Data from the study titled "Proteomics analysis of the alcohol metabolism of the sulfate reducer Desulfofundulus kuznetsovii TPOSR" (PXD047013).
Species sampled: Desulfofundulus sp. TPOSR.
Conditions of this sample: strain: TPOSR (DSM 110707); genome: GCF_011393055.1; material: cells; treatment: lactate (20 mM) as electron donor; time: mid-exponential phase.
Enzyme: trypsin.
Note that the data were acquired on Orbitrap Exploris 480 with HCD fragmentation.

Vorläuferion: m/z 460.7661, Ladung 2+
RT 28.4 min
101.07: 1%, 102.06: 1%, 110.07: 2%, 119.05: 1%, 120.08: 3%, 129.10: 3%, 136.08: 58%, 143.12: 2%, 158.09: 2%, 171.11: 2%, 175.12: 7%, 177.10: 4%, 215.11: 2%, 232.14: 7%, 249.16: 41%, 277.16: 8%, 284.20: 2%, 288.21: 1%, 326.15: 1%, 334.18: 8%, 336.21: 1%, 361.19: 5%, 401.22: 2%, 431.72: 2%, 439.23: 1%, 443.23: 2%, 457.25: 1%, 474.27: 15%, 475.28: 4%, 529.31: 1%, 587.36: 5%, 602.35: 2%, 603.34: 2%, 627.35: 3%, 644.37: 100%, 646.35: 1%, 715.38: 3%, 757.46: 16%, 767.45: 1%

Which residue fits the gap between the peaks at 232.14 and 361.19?
Between the peaks lies a gap of 129.05, matching glutamate (E), for which the residue mass is 129.04.

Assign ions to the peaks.
175.12  y1 +R
232.14  y2 +G
361.19  y3 +E
474.27  y4 +L
587.36  y5 +L
644.37  y6 +G
757.46  y7 +L
277.16  b2 +YL
334.18  b3 +G
158.09  y1-NH3
215.11  y2-NH3
457.25  y4-NH3
627.35  y6-NH3
249.16  a2
143.12  internal-LG-CO
171.11  internal-LG
284.20  internal-LGL
102.06  Imm-E
136.08  Imm-Y

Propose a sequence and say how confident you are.
YLGLLEGR
ID confidence: 0.99